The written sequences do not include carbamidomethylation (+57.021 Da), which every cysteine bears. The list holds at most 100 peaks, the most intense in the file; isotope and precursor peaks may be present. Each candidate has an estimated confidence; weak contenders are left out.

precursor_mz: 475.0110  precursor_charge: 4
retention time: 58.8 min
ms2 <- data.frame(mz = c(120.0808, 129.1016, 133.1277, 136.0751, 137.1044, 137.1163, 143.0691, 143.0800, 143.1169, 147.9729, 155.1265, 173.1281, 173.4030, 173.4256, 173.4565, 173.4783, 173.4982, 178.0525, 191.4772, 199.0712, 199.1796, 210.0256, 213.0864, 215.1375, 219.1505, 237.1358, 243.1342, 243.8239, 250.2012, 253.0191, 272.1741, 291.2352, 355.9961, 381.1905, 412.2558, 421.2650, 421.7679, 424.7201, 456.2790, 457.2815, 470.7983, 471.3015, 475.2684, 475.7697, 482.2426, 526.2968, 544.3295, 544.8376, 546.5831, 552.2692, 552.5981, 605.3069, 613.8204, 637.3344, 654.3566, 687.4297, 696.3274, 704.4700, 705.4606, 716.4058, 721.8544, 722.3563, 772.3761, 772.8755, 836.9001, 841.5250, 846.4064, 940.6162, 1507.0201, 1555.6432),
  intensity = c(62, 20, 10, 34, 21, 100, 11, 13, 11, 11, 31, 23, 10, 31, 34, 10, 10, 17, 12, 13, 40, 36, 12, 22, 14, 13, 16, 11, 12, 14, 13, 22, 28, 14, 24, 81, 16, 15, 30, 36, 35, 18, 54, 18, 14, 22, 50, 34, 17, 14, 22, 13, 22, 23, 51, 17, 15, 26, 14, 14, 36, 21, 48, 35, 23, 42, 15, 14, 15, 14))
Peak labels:
* 155.1265 = y1+ +K[Label:13C(6)15N(2)]
* 291.2352 = y2+ +K[Label:13C(6)15N(2)]
* 704.4700 = y6+
* 841.5250 = y7+ +H
* 421.2650 = y7++
* 470.7983 = y8++ +V
* 544.3295 = y9++ +F
* 137.1163 = y1-H2O+
* 687.4297 = y6-NH3+
* 412.2558 = y7-H2O++
* 120.0808 = Imm-F
* 421.7679 = y7++ M+1
* 471.3015 = y8++ M+1
Top candidate: NDTK[Label:13C(6)15N(2)]EDVFVHQTAIK[Label:13C(6)15N(2)]K[Label:13C(6)15N(2)]
Confidence: highly likely
PTMs: a heavy SILAC label on K4, a heavy SILAC label on K15 and a heavy SILAC label on K16
Elemental formula: C64[13C]18H133N17[15N]6O27
Share of listed intensity explained: 31%
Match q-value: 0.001
Order taken from the database: N1-V7, Q11-I14

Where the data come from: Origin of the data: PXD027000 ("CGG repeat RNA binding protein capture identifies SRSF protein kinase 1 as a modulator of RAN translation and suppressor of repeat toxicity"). The origin of the sample is Homo sapiens. Recorded for this sample: strain: HEK293T; material: cells; extract: FLAG pull-down of PP7-tagged RNA. The proteins were cleaved with trypsin. Fragmentation by HCD; spectra measured on Orbitrap Fusion.